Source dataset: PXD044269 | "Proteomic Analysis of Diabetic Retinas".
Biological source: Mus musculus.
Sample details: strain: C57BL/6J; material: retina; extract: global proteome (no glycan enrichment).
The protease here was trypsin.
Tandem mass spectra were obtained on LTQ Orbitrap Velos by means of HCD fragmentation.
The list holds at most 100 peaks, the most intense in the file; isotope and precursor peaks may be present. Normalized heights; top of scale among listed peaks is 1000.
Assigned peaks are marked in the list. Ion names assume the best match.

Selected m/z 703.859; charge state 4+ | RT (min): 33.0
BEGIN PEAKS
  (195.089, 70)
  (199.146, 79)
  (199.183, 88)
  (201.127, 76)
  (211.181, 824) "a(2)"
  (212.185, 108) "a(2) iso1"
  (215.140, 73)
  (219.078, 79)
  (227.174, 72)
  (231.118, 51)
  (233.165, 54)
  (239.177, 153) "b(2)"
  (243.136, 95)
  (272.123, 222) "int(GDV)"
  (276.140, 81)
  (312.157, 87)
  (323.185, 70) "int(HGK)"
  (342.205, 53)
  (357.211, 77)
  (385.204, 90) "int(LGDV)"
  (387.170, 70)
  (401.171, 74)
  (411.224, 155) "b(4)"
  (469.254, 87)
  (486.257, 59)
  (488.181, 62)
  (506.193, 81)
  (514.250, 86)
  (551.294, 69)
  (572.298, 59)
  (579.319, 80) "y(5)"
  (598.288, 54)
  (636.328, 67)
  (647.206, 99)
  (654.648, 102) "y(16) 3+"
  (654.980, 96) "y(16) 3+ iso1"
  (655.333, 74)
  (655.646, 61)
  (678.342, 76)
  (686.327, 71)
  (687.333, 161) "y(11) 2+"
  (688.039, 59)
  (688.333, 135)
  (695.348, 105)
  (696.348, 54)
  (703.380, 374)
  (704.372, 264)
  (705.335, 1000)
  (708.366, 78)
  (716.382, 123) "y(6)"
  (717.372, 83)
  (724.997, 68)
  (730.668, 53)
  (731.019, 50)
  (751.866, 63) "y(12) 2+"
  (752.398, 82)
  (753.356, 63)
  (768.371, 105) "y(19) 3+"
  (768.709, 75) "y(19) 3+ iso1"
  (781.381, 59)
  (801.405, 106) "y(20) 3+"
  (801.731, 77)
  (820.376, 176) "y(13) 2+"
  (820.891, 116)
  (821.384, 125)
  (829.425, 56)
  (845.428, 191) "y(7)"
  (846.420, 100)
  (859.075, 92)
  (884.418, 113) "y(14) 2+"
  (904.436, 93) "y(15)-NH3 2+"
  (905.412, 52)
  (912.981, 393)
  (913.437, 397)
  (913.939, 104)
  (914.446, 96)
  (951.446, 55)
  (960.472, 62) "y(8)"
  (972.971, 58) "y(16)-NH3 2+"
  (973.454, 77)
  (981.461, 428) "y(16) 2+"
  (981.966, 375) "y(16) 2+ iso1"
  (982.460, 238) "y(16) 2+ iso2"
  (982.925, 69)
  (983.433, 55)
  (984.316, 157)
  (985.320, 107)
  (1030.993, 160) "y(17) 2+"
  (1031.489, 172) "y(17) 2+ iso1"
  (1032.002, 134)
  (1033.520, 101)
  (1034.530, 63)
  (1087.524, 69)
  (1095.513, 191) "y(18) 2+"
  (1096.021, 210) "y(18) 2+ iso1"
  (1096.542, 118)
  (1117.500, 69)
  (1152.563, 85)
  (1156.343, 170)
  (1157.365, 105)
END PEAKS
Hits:
1. (+26.02)-VLGDVIEVHGKHEERQDEHGFISR: 60%
Neutral mass: 2811.407 Da